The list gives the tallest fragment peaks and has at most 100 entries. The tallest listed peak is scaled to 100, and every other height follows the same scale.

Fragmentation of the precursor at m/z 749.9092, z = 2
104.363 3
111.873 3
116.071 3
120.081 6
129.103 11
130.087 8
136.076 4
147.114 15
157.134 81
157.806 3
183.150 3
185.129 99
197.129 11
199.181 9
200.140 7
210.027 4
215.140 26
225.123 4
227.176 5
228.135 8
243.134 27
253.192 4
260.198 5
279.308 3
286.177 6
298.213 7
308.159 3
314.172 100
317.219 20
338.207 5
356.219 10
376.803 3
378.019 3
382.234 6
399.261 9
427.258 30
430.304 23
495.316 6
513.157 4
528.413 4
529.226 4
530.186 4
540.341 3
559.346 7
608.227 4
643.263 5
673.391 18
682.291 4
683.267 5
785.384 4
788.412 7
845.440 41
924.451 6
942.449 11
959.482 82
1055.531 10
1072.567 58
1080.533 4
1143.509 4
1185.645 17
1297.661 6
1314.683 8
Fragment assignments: y1 +K at 147.114, y2 +I at 260.198, y3 +G at 317.219, y4 +L at 430.304, y5 +E at 559.346, y6 +N at 673.391, y7 +D at 788.412, y8 +G at 845.440, y9 +N at 959.482, y10 +L at 1072.567, y11 +I at 1185.645, y12 +E at 1314.683, b2 +AL at 185.129, b3 +E at 314.172, b4 +I at 427.258, b5 +L at 540.341, y1-18 at 129.103, y1-17 at 130.087, y9-17 at 942.449, y10-17 at 1055.531, y12-17 at 1297.661, a2 at 157.134, a3 at 286.177, a4 at 399.261, internal IL-28 at 199.181, internal LN-28 at 200.140, internal LE-28 at 215.140, internal LE-18 at 225.123, internal IL at 227.176, internal LN at 228.135, internal LE at 243.134, internal LEI-18 at 338.207, internal LEI at 356.219
Suggested sequence: ALEILNGDNELGIK
Est. probability: 0.99
Other possibilities: -
Modifications: none; Calculated mass: 1497.8039 Da; Precursor mass error: -0.0 ppm; Matched intensity: 86%; Backbone bonds with an ion: 12 of 13; Protein: Uncharacterized protein (FUG_LOCUS562587, A0A4U9EYE1); Residues: 162-175; Residues whose order the peaks leave open: A1-L2

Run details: The sample analysed here came from Fusarium graminearum. Recorded for this sample: extract: stress granule-enriched fraction. Proteins were subjected to digestion with trypsin. Analysis was carried out on Q Exactive.